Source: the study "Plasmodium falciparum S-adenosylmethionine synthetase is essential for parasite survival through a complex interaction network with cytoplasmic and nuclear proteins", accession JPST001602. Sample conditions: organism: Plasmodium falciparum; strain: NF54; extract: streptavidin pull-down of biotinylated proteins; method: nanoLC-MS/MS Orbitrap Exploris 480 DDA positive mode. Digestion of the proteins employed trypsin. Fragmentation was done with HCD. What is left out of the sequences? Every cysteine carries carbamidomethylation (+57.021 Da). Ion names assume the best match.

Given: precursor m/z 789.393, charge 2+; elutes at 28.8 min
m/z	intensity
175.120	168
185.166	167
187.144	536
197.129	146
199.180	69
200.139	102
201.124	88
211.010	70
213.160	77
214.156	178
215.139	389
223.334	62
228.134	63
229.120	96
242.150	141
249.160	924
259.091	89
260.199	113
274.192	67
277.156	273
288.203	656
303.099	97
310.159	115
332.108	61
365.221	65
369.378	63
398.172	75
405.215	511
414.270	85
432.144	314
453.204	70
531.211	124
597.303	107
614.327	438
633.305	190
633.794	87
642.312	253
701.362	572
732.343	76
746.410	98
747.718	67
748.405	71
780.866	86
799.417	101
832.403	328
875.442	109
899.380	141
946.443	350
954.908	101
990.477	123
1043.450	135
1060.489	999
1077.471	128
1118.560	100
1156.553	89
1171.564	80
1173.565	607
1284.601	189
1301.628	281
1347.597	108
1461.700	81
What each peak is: 175.12 y1, 200.14 int IN-CO, 201.12 int DL-CO, 214.16 int IQ-CO, 228.13 int IN, 229.12 int DL, 242.15 int IQ, 249.16 a2, 277.16 b2, 288.20 y2, 405.22 b3, 597.30 y5-NH3, 614.33 y5, 642.31 y11-H2O 2+, 701.36 y6, 832.40 y7, 946.44 y8, 1043.45 y9-NH3, 1060.49 y9, 1156.55 y10-NH3, 1173.57 y10, 1284.60 y11-NH3, 1301.63 y11
Potential peptides:
1) YIQINNMSPNDLR - 0.99
Molecular formula: C67H108N20O22S | Bond coverage: 9 of 12